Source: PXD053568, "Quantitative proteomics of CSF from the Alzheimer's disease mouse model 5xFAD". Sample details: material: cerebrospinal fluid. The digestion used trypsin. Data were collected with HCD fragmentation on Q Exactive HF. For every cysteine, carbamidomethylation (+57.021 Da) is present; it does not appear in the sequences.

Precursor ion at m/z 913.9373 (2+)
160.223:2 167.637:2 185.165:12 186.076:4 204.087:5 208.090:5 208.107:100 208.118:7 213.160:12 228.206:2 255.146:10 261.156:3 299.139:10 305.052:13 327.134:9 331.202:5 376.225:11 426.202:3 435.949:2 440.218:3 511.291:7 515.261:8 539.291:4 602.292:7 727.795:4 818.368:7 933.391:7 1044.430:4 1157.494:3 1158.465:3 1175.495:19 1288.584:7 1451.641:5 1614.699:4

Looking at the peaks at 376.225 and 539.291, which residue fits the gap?
The gap equals 163.066 and corresponds to tyrosine (Y), which has a residue mass of 163.063.

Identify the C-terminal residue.
Valine (V).

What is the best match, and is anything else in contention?
LVYYINQDSESPYHV
ID confidence: very strong
Lower-ranked matches: none close

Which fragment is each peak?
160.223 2 n/a
167.637 2 n/a
185.165 12 a2
186.076 4 n/a
204.087 5 n/a
208.090 5 n/a
208.107 100 n/a
208.118 7 n/a
213.160 12 b2
228.206 2 n/a
255.146 10 y2
261.156 3 n/a
299.139 10 n/a
305.052 13 n/a
327.134 9 n/a
331.202 5 n/a
376.225 11 b3
426.202 3 int VYY
435.949 2 n/a
440.218 3 int YYI
511.291 7 a4
515.261 8 y4
539.291 4 b4
602.292 7 y5
727.795 4 n/a
818.368 7 y7
933.391 7 y8
1044.430 4 y9-NH3
1157.494 3 y10-H2O
1158.465 3 y10-NH3
1175.495 19 y10
1288.584 7 y11
1451.641 5 y12
1614.699 4 y13

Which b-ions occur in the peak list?
b2, b3 and b4.

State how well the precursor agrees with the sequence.
Theoretical m/z 913.9334; mass error +4.2 ppm.

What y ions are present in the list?
y2, y4, y5, y7, y8, y10, y11, y12 and y13.